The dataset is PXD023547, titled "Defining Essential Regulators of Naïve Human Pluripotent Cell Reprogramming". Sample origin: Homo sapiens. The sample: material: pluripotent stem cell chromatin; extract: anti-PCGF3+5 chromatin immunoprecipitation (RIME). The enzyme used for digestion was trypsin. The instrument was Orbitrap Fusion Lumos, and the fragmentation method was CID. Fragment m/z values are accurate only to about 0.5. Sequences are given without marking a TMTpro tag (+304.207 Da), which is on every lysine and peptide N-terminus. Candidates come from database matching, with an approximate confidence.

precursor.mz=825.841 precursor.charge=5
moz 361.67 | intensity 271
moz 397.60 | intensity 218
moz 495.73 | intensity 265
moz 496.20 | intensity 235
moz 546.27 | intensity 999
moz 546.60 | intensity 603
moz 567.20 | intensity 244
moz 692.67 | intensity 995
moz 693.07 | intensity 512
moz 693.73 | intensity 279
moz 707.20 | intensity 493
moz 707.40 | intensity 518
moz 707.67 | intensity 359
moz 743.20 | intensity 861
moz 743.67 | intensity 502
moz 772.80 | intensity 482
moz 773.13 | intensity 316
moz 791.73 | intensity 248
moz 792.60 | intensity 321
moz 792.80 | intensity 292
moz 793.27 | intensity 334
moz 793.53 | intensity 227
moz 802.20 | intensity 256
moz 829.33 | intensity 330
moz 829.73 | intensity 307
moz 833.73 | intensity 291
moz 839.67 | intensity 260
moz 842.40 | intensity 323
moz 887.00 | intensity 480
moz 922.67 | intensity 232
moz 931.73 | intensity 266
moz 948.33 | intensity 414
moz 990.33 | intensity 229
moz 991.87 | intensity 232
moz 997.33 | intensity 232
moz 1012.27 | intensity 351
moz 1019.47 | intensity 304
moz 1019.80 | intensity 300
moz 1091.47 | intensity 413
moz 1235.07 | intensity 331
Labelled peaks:
990.33,y(9)
495.73,y(9)++
693.07,y(13)++
743.67,y(14)++ +T
792.80,y(15)++ +V
1019.47,y(20)++
1235.07,y(24)++
361.67,b(4)++
1091.47,b(8)
397.60,y(7)++ or b(5)++
Proposed peptide: AM[Oxidation]QAAGQIPATALLPTMTPDGLAVTPTPVPVVGSQM[Oxidation]TR (uncertain)